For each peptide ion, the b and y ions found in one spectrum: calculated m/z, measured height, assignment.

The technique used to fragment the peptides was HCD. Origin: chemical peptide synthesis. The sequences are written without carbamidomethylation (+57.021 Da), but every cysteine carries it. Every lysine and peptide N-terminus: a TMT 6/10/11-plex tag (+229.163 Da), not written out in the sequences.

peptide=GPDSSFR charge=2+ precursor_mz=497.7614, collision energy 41
175.119	100 (y1)
287.192	19 (b1)
322.187	6 (y2)
496.251	88 (y4)
499.271	67 (b3)
586.303	32 (b4)
611.278	5 (y5)
673.335	39 (b5)
708.331	6 (y6)

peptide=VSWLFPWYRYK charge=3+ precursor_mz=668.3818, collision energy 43
329.239	54 (b1)
348.224	2 (y3^2+)
376.276	65 (y1)
416.271	66 (b2)
429.755	6 (y4^2+)
539.339	51 (y2)
571.321	27 (y6^2+)
602.350	100 (b3)
644.856	13 (y7^2+)
695.440	3 (y3)
701.398	9 (y8^2+)
715.434	91 (b4)
732.903	4 (b9^2+)
794.437	5 (y9^2+)
837.953	15 (y10^2+)
858.503	3 (y4)
862.502	43 (b5)
1044.583	4 (y5)
1141.636	37 (y6)
1288.704	12 (y7)
1401.788	4 (y8)

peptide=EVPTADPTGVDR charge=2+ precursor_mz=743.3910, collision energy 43
175.119	44 (y1)
290.146	3 (y2)
359.213	88 (b1)
389.214	1 (y3)
446.236	4 (y4)
458.281	32 (b2)
547.283	2 (y5)
555.334	1 (b3)
644.336	100 (y6)
656.382	5 (b4)
727.419	3 (b5)
759.363	1 (y7)
842.446	19 (b6)
931.448	1 (y9)
1028.501	7 (y10)
1127.569	2 (y11)